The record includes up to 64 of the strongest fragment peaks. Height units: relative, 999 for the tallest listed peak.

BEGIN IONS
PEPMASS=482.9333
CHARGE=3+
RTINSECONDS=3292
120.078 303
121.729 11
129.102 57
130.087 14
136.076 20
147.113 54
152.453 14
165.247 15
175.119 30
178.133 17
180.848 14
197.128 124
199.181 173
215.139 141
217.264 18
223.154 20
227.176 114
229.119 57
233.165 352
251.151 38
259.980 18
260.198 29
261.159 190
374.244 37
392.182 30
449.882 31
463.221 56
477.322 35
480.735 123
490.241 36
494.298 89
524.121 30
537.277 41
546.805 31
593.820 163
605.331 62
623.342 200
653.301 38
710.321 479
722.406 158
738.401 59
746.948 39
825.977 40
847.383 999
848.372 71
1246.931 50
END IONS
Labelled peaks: y1 = 175.119; y4 = 490.241; y5 = 653.301; y6 = 710.321; y7 = 847.383; y8++ = 480.735; y9++ = 537.277; y10++ = 593.820; b2 = 261.159; b3 = 374.244; a2 = 233.165; internal LL-CO = 199.181; internal LH-CO = 223.154; internal LL = 227.176; internal LH = 251.151; internal LLLH = 477.322; imm. Y = 136.076
Rank 1: LFLLLHGYNSNR (99%)
Modifications: none; Calculated monoisotopic mass: 1445.7779 Da; Intensity explained: 61%; Bonds covered: 8 of 11; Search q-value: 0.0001; Protein match: Alpha/beta hydrolase (PF3D7_1306200, Q8IEQ3)

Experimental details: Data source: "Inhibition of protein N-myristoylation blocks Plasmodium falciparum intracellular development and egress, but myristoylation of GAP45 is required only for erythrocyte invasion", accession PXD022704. The sample under study is from Plasmodium falciparum 3D7. The sample: strain: 3D7; material: schizont-stage parasites (saponin-lysed infected erythrocytes); treatment: vehicle (DMSO); time: 11 hours labelling, 34 to 45 hours post-invasion; medium: RPMI 1640 with Albumax II; extract: YnMyr-labelled proteins, neutravidin enriched. The peptides come from proteins digested with trypsin. Instrument used: Q Exactive.